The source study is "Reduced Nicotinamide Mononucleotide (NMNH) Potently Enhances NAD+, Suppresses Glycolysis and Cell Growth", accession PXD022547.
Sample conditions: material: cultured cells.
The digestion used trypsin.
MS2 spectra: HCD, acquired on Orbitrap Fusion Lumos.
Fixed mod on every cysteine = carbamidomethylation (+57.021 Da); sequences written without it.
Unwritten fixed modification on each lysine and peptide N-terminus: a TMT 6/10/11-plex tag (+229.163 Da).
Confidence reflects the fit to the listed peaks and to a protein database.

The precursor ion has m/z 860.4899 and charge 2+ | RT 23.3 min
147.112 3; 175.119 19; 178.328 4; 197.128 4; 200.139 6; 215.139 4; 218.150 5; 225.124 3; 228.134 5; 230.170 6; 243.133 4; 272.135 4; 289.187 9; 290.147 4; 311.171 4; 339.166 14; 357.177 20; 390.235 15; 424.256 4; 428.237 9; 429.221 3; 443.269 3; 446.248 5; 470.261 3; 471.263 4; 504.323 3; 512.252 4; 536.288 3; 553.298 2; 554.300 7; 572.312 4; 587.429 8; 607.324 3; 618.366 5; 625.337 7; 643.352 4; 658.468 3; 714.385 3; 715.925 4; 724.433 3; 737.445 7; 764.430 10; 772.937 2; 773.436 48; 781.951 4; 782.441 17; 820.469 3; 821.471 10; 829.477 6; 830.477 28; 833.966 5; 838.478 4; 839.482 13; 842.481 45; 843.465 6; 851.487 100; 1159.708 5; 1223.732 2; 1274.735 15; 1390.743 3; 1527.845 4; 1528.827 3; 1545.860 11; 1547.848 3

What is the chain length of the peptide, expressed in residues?
The peptide has 11 residues.

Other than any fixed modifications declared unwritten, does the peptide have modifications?
None to report.

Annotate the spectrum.
175.119: y1, 290.147: y2, 446.248: y3, 587.429: b1, 658.468: b2, 1159.708: b7, 1274.735: b8, 715.925: b9++, 1545.860: b10, 773.436: b10++, 272.135: y2-H2O, 428.237: y3-H2O, 429.221: y3-NH3, 1527.845: b10-H2O, 1528.827: b10-NH3, 764.430: b10-H2O++, 851.487: precursor-H2O++, 197.128: internal-LT-H2O, 215.139: internal-LT, 230.170: intact tag

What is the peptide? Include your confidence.
KAASLTEDRDR, probability 99%